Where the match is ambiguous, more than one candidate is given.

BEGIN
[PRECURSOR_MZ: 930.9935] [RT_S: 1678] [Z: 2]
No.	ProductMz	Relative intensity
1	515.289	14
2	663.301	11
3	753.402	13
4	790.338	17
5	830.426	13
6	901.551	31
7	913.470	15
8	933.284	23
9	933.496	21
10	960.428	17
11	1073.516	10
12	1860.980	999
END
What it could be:
  TTYSAHEAVLVQAPVFK	0.60
Annotation: 1860.980 = prec+, 901.551 = y8+, 790.338 = b7+, 960.428 = b9+, 1073.516 = b10+

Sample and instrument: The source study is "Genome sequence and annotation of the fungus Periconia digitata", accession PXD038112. Source species: Periconia digitata. Conditions of this sample: strain: Y3 (CNCM I-4278); material: mycelium. The sample was digested using trypsin. MS used: timsTOF Pro.